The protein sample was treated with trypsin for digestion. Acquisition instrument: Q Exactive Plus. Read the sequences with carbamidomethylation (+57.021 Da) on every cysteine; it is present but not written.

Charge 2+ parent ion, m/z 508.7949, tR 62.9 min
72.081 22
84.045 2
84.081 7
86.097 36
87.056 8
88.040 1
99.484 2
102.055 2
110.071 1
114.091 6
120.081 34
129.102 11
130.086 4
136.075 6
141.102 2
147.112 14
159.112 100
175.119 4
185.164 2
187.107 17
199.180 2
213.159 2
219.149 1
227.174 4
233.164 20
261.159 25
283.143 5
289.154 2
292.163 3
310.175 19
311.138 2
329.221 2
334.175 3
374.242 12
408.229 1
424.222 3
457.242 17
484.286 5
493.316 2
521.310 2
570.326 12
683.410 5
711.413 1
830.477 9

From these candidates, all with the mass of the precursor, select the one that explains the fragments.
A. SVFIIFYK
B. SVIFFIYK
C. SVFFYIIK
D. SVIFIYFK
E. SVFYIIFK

A; SVFIIFYK.

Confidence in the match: near certain
Fragment assignments:
72.081	imm(V)
84.081	imm(K-NH3)
86.097	imm(L/I)
120.081	imm(F)
129.102	y1-H2O
130.086	y1-NH3
136.075	imm(Y)
147.112	y1
159.112	a2
187.107	b2
199.180	int II-CO
227.174	int II
233.164	int FI-CO
261.159	int FI
283.143	int FY-CO
292.163	y2-H2O
310.175	y2
311.138	int FY
334.175	b3
374.242	int FII
424.222	int IFY
457.242	y3
521.310	int FIIF
570.326	y4
683.410	y5
830.477	y6